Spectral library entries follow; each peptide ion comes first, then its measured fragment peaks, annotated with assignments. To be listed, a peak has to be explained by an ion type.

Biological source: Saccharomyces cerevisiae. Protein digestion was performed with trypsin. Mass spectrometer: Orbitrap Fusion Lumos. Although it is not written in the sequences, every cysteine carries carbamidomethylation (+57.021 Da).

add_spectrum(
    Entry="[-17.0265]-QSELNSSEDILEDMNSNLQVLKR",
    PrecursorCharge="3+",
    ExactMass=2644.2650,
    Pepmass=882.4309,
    mz=[175.119, 199.071, 202.082, 228.134, 243.134, 303.214, 310.103, 328.114, 332.109, 339.166, 357.177, 413.203, 416.298, 419.141, 441.198, 515.367, 555.241, 601.837, 642.273, 643.425, 659.350, 723.872, 756.508, 773.393, 780.414, 780.915, 836.956, 870.552, 876.425, 876.757, 894.469, 949.986, 957.583, 958.991, 1002.506, 1037.017, 1046.022, 1071.626, 1094.039, 1094.534, 1103.044, 1202.666, 1300.669, 1317.693, 1429.717, 1446.736, 1559.819],
    intensity=[11, 10, 8, 11, 12, 10, 21, 34, 6, 8, 5, 20, 13, 6, 30, 9, 19, 6, 30, 12, 14, 22, 8, 7, 33, 42, 21, 7, 18, 38, 27, 5, 14, 32, 53, 10, 100, 24, 13, 46, 78, 19, 6, 25, 5, 26, 22],
    label=["y(1)", "b(2)", "internal-NS", "internal-LN", "internal-EL", "y(2)", "b(3)-H2O", "b(3)", "internal-SED", "internal-ELN-H2O", "internal-ELN", "a(4)", "y(3)", "internal-SSED", "b(4)", "y(4)", "b(5)", "y(10)^2+", "b(6)", "y(5)", "y(11)^2+", "y(12)^2+", "y(6)", "y(20)^3+", "y(13)^2+", "y(13)^2+ iso1", "y(14)^2+", "y(7)", "parent-H2O^3+", "parent-NH3^3+", "y(15)^2+", "y(16)-H2O^2+", "y(8)", "y(16)^2+", "y(17)^2+", "y(18)-H2O^2+", "y(18)^2+", "y(9)", "y(19)-H2O^2+", "y(19)-NH3^2+", "y(19)^2+", "y(10)", "y(11)-NH3", "y(11)", "y(12)-NH3", "y(12)", "y(13)"]
)
Conf.: confident, 99%

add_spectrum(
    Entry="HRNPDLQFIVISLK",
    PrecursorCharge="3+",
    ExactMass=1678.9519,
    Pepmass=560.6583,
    mz=[310.649, 347.230, 367.190, 431.220, 504.754, 554.984, 610.830, 620.290, 672.465, 710.889, 733.374, 771.956, 819.534, 947.592, 1008.498],
    intensity=[100, 12, 27, 67, 65, 38, 22, 15, 18, 16, 24, 13, 54, 14, 16],
    label=["b(5)^2+", "y(3)", "b(6)^2+", "b(7)^2+", "b(8)^2+", "parent-NH3^3+", "b(10)^2+", "b(5)", "y(6)", "b(12)^2+", "b(6)", "y(13)^2+", "y(7)", "y(8)", "b(8)"]
)
Conf.: confident, 99%

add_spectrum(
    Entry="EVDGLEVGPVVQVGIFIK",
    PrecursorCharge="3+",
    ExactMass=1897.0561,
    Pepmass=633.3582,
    mz=[201.123, 211.108, 228.134, 286.139, 326.135, 353.218, 383.156, 407.265, 496.241, 514.251, 520.350, 550.348, 577.371, 578.858, 615.301, 625.283, 643.293, 676.439, 742.362, 787.471, 799.384, 804.498, 903.566, 995.505, 1002.636, 1094.573, 1099.690, 1156.709],
    intensity=[43, 14, 16, 12, 14, 12, 34, 28, 34, 27, 18, 43, 100, 37, 13, 29, 27, 82, 20, 40, 16, 80, 86, 34, 16, 24, 30, 25],
    label=["a(2)", "b(2)-H2O", "internal-VQ", "internal-DGL", "b(3)-H2O", "internal-VGPV", "b(4)-H2O", "y(3)", "b(5)-H2O", "b(5)", "y(4)", "y(10)^2+", "y(5)", "y(11)^2+", "a(6)", "b(6)-H2O", "b(6)", "y(6)", "b(7)", "y(7)-NH3", "b(8)", "y(7)", "y(8)", "b(10)", "y(9)", "b(11)", "y(10)", "y(11)"]
)
Conf.: confident, 99%

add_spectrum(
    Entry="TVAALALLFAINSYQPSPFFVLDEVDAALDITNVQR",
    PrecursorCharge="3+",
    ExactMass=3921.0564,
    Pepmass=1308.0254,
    mz=[175.119, 245.129, 303.177, 343.197, 358.161, 402.246, 509.309, 516.289, 527.318, 576.281, 617.337, 622.393, 640.404, 675.350, 730.422, 735.477, 753.488, 845.448, 882.546, 900.556, 953.582, 958.532, 971.593, 1029.568, 1066.669, 1084.678, 1100.606, 1173.603, 1174.104, 1215.633, 1229.129, 1237.638, 1238.137, 1285.747, 1314.701, 1430.800, 1431.806, 1443.745, 1558.770, 1576.869, 1671.855, 1770.924, 1771.929],
    intensity=[16, 8, 30, 8, 8, 23, 25, 49, 14, 13, 53, 27, 22, 10, 33, 19, 19, 63, 17, 33, 20, 60, 56, 49, 8, 22, 42, 52, 100, 70, 12, 10, 20, 11, 28, 12, 16, 22, 26, 19, 27, 13, 20],
    label=["y(1)", "internal-PF", "y(2)", "b(4)", "internal-LDE", "y(3)", "b(6)-H2O", "y(4)", "b(6)", "internal-PSPFF", "y(5)", "b(7)-H2O", "b(7)", "internal-PSPFFV", "y(6)", "b(8)-H2O", "b(8)", "y(7)", "b(9)-H2O", "b(9)", "b(10)-H2O", "y(8)", "b(10)", "y(9)", "b(11)-H2O", "b(11)", "y(10)", "y(21)^2+", "y(21)^2+ iso1", "y(11)", "y(22)-NH3^2+", "y(22)^2+", "y(22)^2+ iso1", "b(13)", "y(12)", "b(14)-H2O", "b(14)-H2O iso1", "y(13)", "y(14)", "b(15)", "y(15)", "y(16)", "y(16) iso1"]
)
Conf.: confident, 99%